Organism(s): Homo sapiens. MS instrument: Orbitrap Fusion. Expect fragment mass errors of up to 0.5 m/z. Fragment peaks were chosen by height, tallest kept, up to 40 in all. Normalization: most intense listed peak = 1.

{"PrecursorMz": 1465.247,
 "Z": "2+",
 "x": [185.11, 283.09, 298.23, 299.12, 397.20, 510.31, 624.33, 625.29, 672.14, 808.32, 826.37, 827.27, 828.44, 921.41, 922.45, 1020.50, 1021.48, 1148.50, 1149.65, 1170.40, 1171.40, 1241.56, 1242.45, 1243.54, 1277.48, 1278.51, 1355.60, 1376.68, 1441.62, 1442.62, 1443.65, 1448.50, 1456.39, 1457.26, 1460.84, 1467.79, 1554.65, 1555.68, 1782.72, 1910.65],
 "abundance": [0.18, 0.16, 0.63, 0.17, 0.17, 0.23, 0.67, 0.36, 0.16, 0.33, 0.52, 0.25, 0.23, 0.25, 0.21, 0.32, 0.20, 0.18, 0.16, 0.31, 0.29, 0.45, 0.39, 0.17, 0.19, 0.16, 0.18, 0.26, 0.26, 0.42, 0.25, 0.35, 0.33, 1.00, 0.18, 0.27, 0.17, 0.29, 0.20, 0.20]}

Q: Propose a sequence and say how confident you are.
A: K(+8)PSETQELVQQVLSLATQDSDNPDLR(+10) (prob. 0.99)

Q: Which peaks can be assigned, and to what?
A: y1 (185.11), y2 (298.23), y4 (510.31), y5 (624.33), y7 (826.37), y10 (1170.40), y11 (1241.56), y13 (1441.62), y14 (1554.65), b7 (808.32), b8 (921.41), b9 (1020.50), b10 (1148.50), a13 (1460.84), prec-H2O^2 (1456.39), y5 isotope (625.29), y7 isotope (827.27), b9 isotope (1021.48), b10 isotope (1149.65), y11 isotope (1242.45)

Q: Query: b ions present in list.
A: b7, b8, b9 and b10.

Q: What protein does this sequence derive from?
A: AP-2 complex subunit beta (AP2B1, P63010), residues 495 to 520.

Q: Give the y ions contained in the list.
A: y1, y2, y4, y5, y7, y10, y11, y13 and y14.